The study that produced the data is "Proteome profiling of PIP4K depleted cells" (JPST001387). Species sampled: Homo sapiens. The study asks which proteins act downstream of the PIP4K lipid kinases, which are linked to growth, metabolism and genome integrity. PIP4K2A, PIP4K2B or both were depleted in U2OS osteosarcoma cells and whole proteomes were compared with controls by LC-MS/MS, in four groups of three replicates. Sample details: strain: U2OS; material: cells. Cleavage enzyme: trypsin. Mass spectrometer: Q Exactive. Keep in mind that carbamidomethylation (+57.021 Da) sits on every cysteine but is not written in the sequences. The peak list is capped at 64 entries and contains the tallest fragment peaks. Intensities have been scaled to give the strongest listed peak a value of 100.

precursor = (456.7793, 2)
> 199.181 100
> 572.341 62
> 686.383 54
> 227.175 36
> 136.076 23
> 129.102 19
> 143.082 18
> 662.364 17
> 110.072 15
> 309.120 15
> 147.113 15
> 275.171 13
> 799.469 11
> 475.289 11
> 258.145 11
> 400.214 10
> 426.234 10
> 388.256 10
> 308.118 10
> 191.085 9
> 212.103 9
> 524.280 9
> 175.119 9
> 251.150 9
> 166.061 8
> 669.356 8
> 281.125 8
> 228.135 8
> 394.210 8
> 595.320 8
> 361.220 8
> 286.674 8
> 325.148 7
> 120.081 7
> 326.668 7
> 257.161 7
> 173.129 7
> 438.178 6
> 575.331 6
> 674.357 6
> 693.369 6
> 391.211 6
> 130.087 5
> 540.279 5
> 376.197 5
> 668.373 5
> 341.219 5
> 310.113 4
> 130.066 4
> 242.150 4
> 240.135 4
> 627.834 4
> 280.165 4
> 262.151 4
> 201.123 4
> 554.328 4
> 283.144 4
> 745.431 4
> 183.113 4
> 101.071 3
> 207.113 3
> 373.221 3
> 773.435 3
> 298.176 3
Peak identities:
147.113 → y1
275.171 → y2
388.256 → y3
475.289 → y4
572.341 → y5
286.674 → y5^2+
686.383 → y6
799.469 → y7
227.175 → b2
341.219 → b3
129.102 → y1-18
130.087 → y1-17
257.161 → y2-18
258.145 → y2-17
554.328 → y5-18
668.373 → y6-18
669.356 → y6-17
199.181 → a2
173.129 → internal SL-28
183.113 → internal SL-18
201.123 → internal SL
212.103 → internal NP
228.135 → internal LN
242.150 → internal LQ
280.165 → internal PSL-18
298.176 → internal PSL
426.234 → internal PSLQ
101.071 → imm. Q
Best hit: LLNPSLQK
P(correct): 99%
Theoretical neutral mass: 911.5440 Da
Error: +0.0 ppm
Matched intensity: 61%
Bonds covered: 7 of 7
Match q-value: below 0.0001
Protein match: Exportin-5 (XPO5, Q9HAV4)
Protein positions: 1133-1140
Protein's organism: Homo sapiens
Observed mass: 911.544 Da
Stretches of unproven order: none
Probable co-eluting peptide: LYRPGSVAYVSR (3+, m/z 456.59): y1 175.119, y2 262.151, y3 361.220, y4 524.280, y5 595.320, b7 773.435